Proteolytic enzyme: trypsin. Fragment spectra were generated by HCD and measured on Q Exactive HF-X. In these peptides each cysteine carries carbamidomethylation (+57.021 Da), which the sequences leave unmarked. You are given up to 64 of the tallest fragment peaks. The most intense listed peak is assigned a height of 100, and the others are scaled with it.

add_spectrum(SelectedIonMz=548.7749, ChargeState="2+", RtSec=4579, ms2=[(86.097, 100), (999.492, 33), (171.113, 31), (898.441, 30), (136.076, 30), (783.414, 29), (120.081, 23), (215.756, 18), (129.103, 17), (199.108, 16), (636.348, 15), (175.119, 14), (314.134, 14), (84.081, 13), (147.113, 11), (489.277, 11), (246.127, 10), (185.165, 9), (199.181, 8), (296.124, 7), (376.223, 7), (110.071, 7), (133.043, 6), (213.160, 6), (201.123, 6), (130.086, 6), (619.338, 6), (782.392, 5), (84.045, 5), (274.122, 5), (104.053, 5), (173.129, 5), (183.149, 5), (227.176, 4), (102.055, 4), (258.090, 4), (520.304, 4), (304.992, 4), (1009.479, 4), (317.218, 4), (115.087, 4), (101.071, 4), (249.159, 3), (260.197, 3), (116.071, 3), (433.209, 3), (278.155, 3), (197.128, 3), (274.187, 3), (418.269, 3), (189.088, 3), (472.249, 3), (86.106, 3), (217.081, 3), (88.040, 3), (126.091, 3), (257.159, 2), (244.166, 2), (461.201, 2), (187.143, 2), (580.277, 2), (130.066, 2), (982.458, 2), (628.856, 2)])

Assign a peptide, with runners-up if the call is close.
PTDFFSQVR
Assignment confidence: 99%
Lower-ranked matches: none

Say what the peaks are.
84.045 = immonium Q-NH3, 88.040 = immonium D, 101.071 = immonium Q, 120.081 = immonium F, 171.113 = a2, 175.119 = y1, 199.108 = b2, 257.159 = y2-NH3, 274.187 = y2, 296.124 = b3-H2O, 314.134 = b3, 433.209 = a4, 461.201 = b4, 472.249 = y4-NH3, 489.277 = y4, 636.348 = y5, 783.414 = y6, 898.441 = y7, 982.458 = y8-NH3, 999.492 = y8

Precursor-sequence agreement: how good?
Calc. m/z 548.7747, error +0.3 ppm.